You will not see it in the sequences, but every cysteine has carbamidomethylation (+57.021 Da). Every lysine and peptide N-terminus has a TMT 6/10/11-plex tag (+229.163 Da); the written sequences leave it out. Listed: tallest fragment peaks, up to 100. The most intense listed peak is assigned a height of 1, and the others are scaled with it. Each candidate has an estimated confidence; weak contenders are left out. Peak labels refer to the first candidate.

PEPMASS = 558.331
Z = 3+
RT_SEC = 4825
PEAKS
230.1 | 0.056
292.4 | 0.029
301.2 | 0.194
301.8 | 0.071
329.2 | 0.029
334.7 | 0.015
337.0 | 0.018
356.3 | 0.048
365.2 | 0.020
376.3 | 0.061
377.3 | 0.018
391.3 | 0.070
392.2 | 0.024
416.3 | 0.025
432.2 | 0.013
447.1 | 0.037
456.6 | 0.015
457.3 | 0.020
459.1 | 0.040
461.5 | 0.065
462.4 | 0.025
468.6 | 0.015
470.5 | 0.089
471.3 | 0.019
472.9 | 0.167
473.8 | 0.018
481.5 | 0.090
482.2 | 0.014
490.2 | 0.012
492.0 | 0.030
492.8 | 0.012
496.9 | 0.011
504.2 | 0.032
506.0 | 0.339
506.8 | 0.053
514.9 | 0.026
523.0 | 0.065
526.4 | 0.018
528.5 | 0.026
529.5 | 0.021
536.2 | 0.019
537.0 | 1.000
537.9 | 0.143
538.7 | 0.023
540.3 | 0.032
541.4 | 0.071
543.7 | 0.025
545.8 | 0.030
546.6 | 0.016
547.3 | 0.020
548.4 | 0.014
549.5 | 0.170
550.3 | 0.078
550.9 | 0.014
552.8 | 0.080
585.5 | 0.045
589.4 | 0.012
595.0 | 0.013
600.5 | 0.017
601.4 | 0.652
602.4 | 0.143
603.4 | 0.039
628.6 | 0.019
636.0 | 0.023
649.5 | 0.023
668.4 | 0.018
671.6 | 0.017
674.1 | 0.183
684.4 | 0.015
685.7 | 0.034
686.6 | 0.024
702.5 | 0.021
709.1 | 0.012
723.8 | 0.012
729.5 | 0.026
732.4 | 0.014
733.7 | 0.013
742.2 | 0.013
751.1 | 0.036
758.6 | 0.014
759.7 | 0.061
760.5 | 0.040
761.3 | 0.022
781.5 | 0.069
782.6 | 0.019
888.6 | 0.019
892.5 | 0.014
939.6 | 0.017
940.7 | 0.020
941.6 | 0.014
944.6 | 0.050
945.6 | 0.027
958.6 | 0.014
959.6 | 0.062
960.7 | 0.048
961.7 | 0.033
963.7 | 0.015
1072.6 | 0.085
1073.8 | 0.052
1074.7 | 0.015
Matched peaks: y3++ (301.2); y1 (376.3); y1 iso1 (377.3); b5++ (391.3); b6++ (472.9); y2 (504.2); b7++ (537.0); p-H2O+++ (552.8); b8++ (585.5); y3 (601.4); y3 iso1 (602.4); b9++ (649.5); y4 (729.5); b5 (781.5); b5 iso1 (782.6); b6 (944.6); b6 iso1 (945.6); b7 (1072.6); b7 iso1 (1073.8)
Assignment: THSLLYQPQK (99%)
PTMs: only the fixed ones
Formula: C71[13C]8H127N17[15N]2O20
Share of listed intensity explained: 48%
Cleavages seen: 5 of 9
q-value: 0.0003
Species: Homo sapiens
Residues the ladder does not order: T1-L5

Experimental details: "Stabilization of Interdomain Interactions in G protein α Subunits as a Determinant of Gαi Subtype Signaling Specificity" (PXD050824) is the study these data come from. The sample was taken from Homo sapiens. Protein cleavage by trypsin. Run on Orbitrap Fusion, fragmented with CID. MS2 resolution: low (0.5 m/z tolerance).